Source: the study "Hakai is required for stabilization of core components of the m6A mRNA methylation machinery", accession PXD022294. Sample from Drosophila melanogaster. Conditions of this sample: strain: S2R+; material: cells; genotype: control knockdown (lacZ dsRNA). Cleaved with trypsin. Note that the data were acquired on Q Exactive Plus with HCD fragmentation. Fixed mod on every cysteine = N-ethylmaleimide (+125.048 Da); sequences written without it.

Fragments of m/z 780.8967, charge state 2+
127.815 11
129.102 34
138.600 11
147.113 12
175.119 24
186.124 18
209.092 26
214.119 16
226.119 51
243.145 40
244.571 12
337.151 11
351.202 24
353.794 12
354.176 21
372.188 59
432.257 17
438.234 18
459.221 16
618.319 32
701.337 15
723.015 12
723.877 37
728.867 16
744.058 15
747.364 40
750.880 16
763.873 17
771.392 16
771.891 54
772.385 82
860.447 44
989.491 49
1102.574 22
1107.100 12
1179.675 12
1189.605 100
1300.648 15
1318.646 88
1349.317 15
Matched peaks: 175.12 (y1 +R); 432.26 (y3 +KE); 618.32 (y5 +GE); 747.36 (y6 +E); 860.45 (y7 +I); 989.49 (y8 +E); 1102.57 (y9 +L); 1189.61 (y10 +S); 1318.65 (y11 +E); 723.88 (y12²⁺ +K); 243.15 (b2 +NK); 372.19 (b3 +E); 459.22 (b4 +S); 1300.65 (y11-H2O); 226.12 (b2-NH3); 354.18 (b3-H2O); 771.89 (parent-H2O²⁺); 772.39 (parent-NH3²⁺)
Ranked matches:
* NKESLEIEGEKER, probability 0.99
Mods: none; Error: -0.2 ppm; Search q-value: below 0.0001; Source protein: Kismet, isoform C (kis, B7Z002); Protein positions: 1836-1848; Species: Drosophila melanogaster; Measured neutral mass: 1559.779 Da; Stretches of unproven order: G9-E10, K11-E12